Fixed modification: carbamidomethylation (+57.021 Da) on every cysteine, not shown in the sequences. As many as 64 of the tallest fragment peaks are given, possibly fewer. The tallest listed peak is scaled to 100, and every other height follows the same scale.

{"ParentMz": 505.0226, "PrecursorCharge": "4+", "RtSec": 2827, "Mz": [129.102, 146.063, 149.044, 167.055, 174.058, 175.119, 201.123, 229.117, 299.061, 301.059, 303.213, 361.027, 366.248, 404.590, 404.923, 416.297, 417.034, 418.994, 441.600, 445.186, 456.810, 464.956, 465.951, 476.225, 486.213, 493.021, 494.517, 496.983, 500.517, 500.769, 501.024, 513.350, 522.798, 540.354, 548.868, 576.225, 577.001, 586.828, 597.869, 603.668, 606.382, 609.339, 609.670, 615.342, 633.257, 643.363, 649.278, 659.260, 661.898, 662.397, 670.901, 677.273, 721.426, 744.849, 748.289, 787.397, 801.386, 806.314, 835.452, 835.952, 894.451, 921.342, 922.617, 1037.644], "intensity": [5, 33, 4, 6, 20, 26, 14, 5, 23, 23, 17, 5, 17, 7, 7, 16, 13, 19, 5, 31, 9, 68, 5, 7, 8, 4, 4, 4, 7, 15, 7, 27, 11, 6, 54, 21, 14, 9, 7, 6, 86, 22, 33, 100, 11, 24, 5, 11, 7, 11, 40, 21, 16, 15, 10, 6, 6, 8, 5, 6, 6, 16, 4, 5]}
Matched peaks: [(146.063, "a1"), (174.058, "b1"), (175.119, "y1"), (303.213, "y2"), (366.248, "y9^3+"), (404.590, "y10^3+"), (404.923, "y10^3+ isotope"), (416.297, "y3"), (445.186, "b3"), (456.810, "y7^2+"), (500.517, "prec-18^4+"), (500.769, "prec-17^4+"), (501.024, "prec-17^4+ isotope"), (513.350, "y8^2+"), (540.354, "y9-17^2+"), (548.868, "y9^2+"), (576.225, "b4"), (577.001, "y14^3+"), (597.869, "y10-17^2+"), (606.382, "y10^2+"), (615.342, "y15^3+"), (649.278, "a5"), (659.260, "b5-18"), (661.898, "y11-18^2+"), (670.901, "y11^2+"), (677.273, "b5"), (721.426, "y12^2+"), (744.849, "b12^2+"), (801.386, "b13^2+"), (806.314, "b6"), (921.342, "b7")]
Leading candidate: [Acetyl]-MDRMTEDALRLNLLKR
Confidence: 0.99
Formula: C84H149N27O26S2
Calculated monoisotopic mass: 2016.0609 Da
Error: +0.2 ppm
Matched intensity: 63%
Bond coverage: 13 of 15
Taxon: Homo sapiens
Measured neutral mass: 2016.061 Da
Residues the ladder does not order: R10-N12

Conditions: Sampled organism(s): Homo sapiens. The protease used was trypsin. The peptide ions were fragmented by HCD.